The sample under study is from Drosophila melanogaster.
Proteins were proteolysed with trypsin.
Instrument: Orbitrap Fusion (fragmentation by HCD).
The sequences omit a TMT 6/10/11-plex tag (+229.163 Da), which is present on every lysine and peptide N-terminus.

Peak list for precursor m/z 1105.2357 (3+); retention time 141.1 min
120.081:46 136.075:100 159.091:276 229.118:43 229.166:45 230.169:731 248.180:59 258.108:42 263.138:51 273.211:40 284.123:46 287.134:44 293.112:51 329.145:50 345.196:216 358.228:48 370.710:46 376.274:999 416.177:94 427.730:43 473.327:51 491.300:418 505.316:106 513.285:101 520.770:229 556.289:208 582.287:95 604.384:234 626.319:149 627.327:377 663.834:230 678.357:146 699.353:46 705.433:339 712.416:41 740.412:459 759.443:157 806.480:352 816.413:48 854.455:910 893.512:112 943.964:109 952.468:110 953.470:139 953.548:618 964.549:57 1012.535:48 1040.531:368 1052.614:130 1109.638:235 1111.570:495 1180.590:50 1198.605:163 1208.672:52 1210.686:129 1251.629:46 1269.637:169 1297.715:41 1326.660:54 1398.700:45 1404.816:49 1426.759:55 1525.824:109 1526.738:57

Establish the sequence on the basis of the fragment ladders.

A precursor at m/z 1105.2357 with charge 3+ means a neutral mass of 3312.685 Da.

y series, C-terminal end first, starting from the mass of water plus a proton (19.018):
y1 376.274: +357.256 = K(+229.16)
y2 491.300: +115.026 = D
y3 604.384: +113.084 = L/I
y4 705.433: +101.049 = T
y5 806.480: +101.047 = T
y6 953.548: +147.068 = F
y7 1052.614: +99.066 = V
y8 1109.638: +57.024 = G
y9 1210.686: +101.048 = T
y10 1297.715: +87.029 = S
y11 1426.759: +129.044 = E
y12 1525.824: +99.065 = V
From the last y ion up to MH+: 1787.87 = unidentified residues

From a start of one proton (1.007), the b ions read from the N-terminal end:
b1 345.196: +344.189 = D with the terminal +229.16
b3 513.285: +168.089 = a gap consistent with A + P
b4 627.327: +114.042 = N
b5 740.412: +113.085 = L/I
b6 854.455: +114.043 = N
b7 1040.531: +186.076 = W
b8 1111.570: +71.039 = A
b9 1198.605: +87.035 = S
b10 1269.637: +71.032 = A
b11 1326.660: +57.023 = G
b13 1526.738: +200.078 = a gap consistent with A + E, or C + P

Across the two ladders, b 1526.738 to the complement of y 1525.824: 262.14 = a gap consistent with V + Y

These steps get as far as D{168.089}NLNWASAG{200.078}{262.14}VESTGVFTTLDK, leaving the gaps open. L stands for leucine or isoleucine, which have the same mass.

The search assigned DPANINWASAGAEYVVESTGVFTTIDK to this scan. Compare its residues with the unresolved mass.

168.089 Da is PA, whose residues add up to 168.090.
200.078 Da is AE, whose residues add up to 200.080.
262.14 Da is YV, whose residues add up to 262.132.
The peptide's calculated mass is 3312.692 Da.

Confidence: 0.99
Peak assignments:
y1 376.274
b6 854.455
intact tag 230.169
y6 953.548
b8 1111.570
b5 740.412
y2 491.300
b4 627.327
b7 1040.531
y5 806.480
y4 705.433
imm W 159.091
y8 1109.638
y3 604.384
b1 345.196
b10 1269.637
b9 1198.605
y7 1052.614
y9 1210.686
y12 1525.824
b3 513.285
imm Y 136.075
b13 1526.738
y11 1426.759
b11 1326.660
EY internal 293.112
YV internal 263.138
AGAE internal 329.145
b9-H2O 1180.590
a7 1012.535
imm F 120.081
b10-H2O 1251.629
ASAG internal 287.134
VE internal 229.118
GAE internal 258.108
y10 1297.715
a5 712.416